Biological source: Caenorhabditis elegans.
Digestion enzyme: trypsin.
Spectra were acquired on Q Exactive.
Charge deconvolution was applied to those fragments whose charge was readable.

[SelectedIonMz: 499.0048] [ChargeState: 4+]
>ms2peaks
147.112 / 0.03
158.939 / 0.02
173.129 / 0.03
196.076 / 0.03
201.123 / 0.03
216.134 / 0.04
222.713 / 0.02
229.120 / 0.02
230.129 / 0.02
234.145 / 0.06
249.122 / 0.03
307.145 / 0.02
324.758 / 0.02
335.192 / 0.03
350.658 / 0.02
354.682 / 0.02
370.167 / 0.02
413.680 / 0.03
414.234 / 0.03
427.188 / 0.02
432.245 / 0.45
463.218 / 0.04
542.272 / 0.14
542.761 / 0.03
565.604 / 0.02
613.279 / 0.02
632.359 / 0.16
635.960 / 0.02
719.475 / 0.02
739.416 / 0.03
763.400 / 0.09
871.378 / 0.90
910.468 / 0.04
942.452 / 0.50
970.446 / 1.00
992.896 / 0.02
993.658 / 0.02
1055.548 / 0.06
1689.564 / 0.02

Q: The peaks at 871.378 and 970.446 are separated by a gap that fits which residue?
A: Spacing 99.068 -> valine (V), residue mass 99.068.

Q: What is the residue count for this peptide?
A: Number of residues: 18.

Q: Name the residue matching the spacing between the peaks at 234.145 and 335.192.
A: The gap is 101.047, which matches threonine (T), residue mass 101.048.

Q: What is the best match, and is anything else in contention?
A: RGFDHSGNVIFMSIPTSK
Probability: 99%

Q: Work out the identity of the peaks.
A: 147.112: y1, 173.129: internal-SI-CO, 201.123: internal-SI, 216.134: y2-H2O, 234.145: y2, 307.145: b5²⁺, 335.192: y3, 350.658: b6²⁺, 370.167: b7-H2O²⁺, 414.234: y4-H2O, 427.188: b8-H2O²⁺, 432.245: y4, 542.272: b10²⁺, 613.279: b5, 632.359: y6, 763.400: y7, 871.378: b8, 910.468: y8, 942.452: a9, 970.446: b9

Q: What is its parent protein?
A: Uncharacterized helicase C28H8.3 (C28H8.3, Q09475), residues 1350 to 1367.

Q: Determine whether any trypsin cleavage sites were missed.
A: Yes, 1: after R1.